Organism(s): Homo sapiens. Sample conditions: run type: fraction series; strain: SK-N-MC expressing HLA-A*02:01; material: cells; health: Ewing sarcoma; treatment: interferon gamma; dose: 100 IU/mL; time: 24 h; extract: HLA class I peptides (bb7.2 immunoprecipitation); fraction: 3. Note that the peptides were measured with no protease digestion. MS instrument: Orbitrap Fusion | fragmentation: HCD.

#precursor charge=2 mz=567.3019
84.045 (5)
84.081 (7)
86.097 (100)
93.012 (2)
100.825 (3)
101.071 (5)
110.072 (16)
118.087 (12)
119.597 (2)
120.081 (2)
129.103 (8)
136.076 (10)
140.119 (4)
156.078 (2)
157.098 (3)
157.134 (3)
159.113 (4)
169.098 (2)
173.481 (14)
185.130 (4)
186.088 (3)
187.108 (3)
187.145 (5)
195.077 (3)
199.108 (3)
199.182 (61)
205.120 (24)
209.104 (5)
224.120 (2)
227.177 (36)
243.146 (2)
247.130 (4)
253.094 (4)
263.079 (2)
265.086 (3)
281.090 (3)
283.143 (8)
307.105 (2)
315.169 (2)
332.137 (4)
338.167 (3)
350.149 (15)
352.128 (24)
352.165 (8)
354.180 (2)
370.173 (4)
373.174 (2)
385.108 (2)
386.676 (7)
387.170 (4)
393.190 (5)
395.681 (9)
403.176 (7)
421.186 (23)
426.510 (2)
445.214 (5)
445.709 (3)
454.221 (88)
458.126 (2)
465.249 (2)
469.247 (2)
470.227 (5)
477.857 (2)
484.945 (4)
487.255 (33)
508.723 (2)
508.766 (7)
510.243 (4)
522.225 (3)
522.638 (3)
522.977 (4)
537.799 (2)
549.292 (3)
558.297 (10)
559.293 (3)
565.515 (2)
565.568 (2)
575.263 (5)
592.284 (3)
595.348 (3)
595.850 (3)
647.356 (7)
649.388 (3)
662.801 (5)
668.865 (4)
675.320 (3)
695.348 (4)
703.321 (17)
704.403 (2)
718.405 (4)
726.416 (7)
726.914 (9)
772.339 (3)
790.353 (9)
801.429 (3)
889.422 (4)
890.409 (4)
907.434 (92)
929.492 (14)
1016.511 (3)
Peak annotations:
- 118.087: y1
- 205.120: y2
- 487.255: y5
- 558.297: y6
- 695.348: y7
- 907.434: y9
- 454.221: y9(2+)
- 227.177: b2
- 647.356: b6
- 801.429: b8
- 929.492: b9
- 465.249: b9(2+)
- 508.766: b10(2+)
- 187.108: y2-18
- 315.169: y3-18
- 373.174: y4-17
- 469.247: y5-18
- 470.227: y5-17
- 889.422: y9-18
- 890.409: y9-17
- 445.214: y9-18(2+)
- 445.709: y9-17(2+)
- 199.182: a2
- 169.098: AP internal
- 186.088: GQ internal
- 209.104: HA internal
- 253.094: DH internal
- 283.143: PGQ internal
- 350.149: PDH internal
- 354.180: APGQ internal
- 370.173: PGQS internal
- 421.186: PDHA internal
- 575.263: PDHAPG internal
- 84.045: Q-17 immonium
- 86.097: L/I immonium
- 101.071: Q immonium
- 110.072: H immonium
ID: LLPDHAPGQSV
Confidence: 99%
Other contenders: nothing close
Chemical formula: C50H80N14O16
Calculated mass: 1132.5877 Da
Precursor error: +1.4 ppm
Share of listed intensity explained: 68%
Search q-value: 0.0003
Precursor neutral mass: 1132.589 Da
Order taken from the database: P3-D4, P7-G8